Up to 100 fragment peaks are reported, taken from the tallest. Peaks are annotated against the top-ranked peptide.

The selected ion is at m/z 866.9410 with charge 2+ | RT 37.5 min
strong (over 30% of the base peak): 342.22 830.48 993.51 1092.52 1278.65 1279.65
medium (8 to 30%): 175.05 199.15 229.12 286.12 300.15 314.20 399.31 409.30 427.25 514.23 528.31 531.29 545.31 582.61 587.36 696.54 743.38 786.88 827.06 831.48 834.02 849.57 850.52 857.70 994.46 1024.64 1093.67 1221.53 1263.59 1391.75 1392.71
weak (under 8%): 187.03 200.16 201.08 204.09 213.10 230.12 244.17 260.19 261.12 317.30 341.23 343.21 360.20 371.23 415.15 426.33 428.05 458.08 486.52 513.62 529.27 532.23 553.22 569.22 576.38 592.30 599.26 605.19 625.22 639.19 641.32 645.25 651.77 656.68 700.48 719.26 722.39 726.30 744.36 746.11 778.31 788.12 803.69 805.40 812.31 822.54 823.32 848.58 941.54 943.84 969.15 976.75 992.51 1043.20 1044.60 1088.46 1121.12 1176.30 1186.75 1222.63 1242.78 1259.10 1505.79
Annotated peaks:
y1 +R	175.05
y4 +QID	531.29
y6 +PD	743.38
y7 +S	830.48
y8 +Y	993.51
y9 +V	1092.52
y10 +E	1221.53
y11 +G	1278.65
y12 +I	1391.75
y12^2	696.54
b2 +LD	229.12
b3 +L	342.22
b6 +IGE	641.32
y4-NH3	514.23
y6-NH3	726.30
y7-H2O	812.31
b7-H2O	722.39
a2	201.08
a3	314.20
a4	427.25
parent-H2O^2	857.70
y4 isotope	532.23
y6 isotope	744.36
y7 isotope	831.48
y8 isotope	994.46
y9 isotope	1093.67
y10 isotope	1222.63
y11 isotope	1279.65
y12 isotope	1392.71
Candidate sequences:
1) LDLIGEVYSPDQIDR | 0.99
PTMs: none
Precursor error: -0.3 ppm
Explained intensity: 54%
Cleavages seen: 10 of 14

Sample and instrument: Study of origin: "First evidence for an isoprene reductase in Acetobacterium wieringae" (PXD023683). Experimental condition: organism: enrichment culture (Acetobacterium wieringae and Comamonas sp.); material: cells; medium: H2/bicarbonate minimal medium; treatment: no isoprene; time: 10 days. Proteolysis: trypsin. Acquisition details: instrument Orbitrap Fusion Lumos, fragmentation HCD. Fragment tolerance: 0.5 m/z.